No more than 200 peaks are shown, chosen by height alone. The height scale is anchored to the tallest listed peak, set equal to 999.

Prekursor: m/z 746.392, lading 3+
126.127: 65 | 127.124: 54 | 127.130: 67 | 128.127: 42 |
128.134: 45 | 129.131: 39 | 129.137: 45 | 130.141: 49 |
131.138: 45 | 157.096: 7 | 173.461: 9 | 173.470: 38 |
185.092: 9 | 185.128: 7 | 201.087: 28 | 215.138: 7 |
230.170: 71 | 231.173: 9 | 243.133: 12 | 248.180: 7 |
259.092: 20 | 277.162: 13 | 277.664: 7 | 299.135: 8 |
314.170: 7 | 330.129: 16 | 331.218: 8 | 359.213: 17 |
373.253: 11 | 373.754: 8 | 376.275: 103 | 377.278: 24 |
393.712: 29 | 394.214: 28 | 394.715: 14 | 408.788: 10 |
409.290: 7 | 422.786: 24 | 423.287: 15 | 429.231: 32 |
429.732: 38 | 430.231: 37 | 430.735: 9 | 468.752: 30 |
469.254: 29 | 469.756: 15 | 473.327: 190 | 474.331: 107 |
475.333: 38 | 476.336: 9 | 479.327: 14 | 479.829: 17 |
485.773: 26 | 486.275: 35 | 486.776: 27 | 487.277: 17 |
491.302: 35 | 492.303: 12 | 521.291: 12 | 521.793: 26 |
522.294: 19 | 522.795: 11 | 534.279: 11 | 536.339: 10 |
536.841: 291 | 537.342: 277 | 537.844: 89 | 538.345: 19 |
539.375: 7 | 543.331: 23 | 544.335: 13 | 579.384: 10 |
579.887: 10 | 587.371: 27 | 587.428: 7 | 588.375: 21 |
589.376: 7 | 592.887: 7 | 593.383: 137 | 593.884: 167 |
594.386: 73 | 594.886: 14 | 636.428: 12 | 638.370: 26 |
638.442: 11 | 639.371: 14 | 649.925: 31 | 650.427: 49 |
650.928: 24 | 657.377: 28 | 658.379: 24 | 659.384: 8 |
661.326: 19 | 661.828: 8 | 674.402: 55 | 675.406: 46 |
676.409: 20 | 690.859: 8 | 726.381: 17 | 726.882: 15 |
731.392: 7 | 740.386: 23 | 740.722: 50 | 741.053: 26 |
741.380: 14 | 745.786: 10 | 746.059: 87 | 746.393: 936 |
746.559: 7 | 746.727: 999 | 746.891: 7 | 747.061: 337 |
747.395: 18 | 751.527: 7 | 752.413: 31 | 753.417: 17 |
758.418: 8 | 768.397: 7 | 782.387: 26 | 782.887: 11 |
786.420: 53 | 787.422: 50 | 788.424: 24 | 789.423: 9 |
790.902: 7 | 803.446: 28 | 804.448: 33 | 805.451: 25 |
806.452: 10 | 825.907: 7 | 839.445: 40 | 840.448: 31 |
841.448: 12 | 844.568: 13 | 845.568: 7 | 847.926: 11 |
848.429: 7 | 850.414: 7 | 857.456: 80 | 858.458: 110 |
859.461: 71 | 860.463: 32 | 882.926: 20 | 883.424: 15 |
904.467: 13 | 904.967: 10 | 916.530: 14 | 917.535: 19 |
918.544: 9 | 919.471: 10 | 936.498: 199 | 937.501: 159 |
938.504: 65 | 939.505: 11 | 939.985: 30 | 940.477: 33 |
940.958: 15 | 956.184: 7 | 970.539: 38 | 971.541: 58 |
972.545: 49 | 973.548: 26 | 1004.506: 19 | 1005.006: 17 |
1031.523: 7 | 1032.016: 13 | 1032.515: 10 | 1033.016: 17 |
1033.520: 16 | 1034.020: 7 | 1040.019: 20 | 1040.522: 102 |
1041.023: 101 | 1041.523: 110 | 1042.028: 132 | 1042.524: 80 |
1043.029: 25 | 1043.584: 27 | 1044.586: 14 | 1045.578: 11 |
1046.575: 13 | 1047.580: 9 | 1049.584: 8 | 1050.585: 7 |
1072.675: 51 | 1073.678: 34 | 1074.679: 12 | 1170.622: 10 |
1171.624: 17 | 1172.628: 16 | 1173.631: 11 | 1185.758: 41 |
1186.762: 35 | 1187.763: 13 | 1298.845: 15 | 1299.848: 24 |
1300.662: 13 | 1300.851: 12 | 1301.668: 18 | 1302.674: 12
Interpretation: [TMT6plex]-EALNEALAEELESNPK[TMT6plex] with a sodium ion in place of a proton (+21.982 Da) (unlocalised) (90%)
Protein match: Pyruvate dehydrogenase E1 component subunit beta, mitochondrial (CTHT_0006350, G0RYE0) | Protein's organism: Chaetomium thermophilum
Peak assignments: 376.275: y1 +K[TMT6plex], 473.327: y2 +P, 587.371: y3 +N, 674.402: y4 +S, 803.446: y5 +E, 916.530: y6 +L, 534.279: y7++ +E[Cation:Na], 690.859: y10++ +LAE, 726.381: y11++ +A, 790.902: y12++ +E, 847.926: y13++ +N, 904.467: y14++ +L, 939.985: y15++ +A, 359.213: b1 +[TMT6plex]-E, 543.331: b3 +AL, 657.377: b4 +N, 786.420: b5 +E, 857.456: b6 +A, 970.539: b7 +L, 1170.622: b9 +AE, 393.712: y5-NH3++, 782.387: y12-NH3++, 839.445: b6-H2O, 331.218: a1, 740.386: precursor-H2O+++, 740.722: precursor-NH3+++, 746.393: precursor+++, 299.135: internal SNP, 314.170: internal EAL, 230.170: intact tag, 126.127: tag reporter, 127.124: tag reporter, 127.130: tag reporter, 128.127: tag reporter, 128.134: tag reporter, 129.131: tag reporter, 129.137: tag reporter, 130.141: tag reporter, 131.138: tag reporter, 231.173: intact tag M+1, 377.278: y1 M+1, 394.214: y5-NH3++ M+1, 394.715: y5-NH3++ M+2, 474.331: y2 M+1, 475.333: y2 M+2, 476.336: y2 M+3, 544.335: b3 M+1, 588.375: y3 M+1, 589.376: y3 M+2, 658.379: b4 M+1, 659.384: b4 M+2, 675.406: y4 M+1, 676.409: y4 M+2, 726.882: y11++ M+1, 741.053: precursor-NH3+++ M+1, 746.727: precursor+++ M+1, 747.061: precursor+++ M+2, 747.395: precursor+++ M+3, 782.887: y12-NH3++ M+1, 787.422: b5 M+1, 788.424: b5 M+2, 789.423: b5 M+3, 840.448: b6-H2O M+1, 841.448: b6-H2O M+2, 848.429: y13++ M+1, 904.967: y14++ M+1

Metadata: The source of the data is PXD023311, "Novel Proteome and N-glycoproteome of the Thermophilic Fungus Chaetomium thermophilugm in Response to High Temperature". organism=Thermochaetoides thermophila. The sample: strain: CGMCC 3.17990; material: mycelium; medium: CCM medium; time: 3 days growth; temperature: 30, 50 and 55 °C mixed in one TMT set; fraction: 2. Protein digestion was performed with trypsin. Which instrument and fragmentation? Q Exactive Plus and HCD.